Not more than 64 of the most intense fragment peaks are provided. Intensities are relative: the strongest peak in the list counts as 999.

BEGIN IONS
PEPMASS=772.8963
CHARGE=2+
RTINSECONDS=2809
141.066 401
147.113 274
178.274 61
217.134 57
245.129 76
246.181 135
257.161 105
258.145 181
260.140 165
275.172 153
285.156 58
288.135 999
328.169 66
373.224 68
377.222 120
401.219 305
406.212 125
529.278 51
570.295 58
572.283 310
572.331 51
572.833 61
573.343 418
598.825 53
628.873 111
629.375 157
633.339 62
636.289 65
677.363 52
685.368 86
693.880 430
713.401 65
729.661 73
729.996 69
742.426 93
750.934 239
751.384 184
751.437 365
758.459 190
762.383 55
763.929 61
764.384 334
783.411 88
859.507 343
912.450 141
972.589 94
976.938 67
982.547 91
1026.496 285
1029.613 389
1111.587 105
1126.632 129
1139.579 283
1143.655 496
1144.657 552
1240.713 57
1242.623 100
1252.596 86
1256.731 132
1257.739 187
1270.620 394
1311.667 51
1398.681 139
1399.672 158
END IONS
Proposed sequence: (+43.01)-DNGLRAIENLMQK [more likely than not, 80%]
Peak labels: y1 = 147.113 | y2-H2O = 257.161 | y2-NH3 = 258.145 | y2 = 275.172 | internal NGL = 285.156 | y3 = 406.212 | b10++ = 570.295 | y5 = 633.339 | y12-NH3++ = 685.368 | y12++ = 693.880 | y6 = 762.383 | parent-NH3++ = 764.384 | b7 = 783.411 | b8 = 912.450 | b9 = 1026.496 | a10 = 1111.587 | b10 = 1139.579 | a11 = 1242.623 | b11 = 1270.620 | b12 = 1398.681

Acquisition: Species listed for the study: Homo sapiens and Mus musculus. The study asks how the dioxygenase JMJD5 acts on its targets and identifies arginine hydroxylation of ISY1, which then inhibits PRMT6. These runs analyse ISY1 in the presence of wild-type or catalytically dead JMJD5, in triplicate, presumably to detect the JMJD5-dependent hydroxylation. Sample details: genotype: JMJD5 catalytically dead mutant. The protease here was trypsin. Instrument used: Orbitrap Fusion Lumos. Fragmentation used: HCD.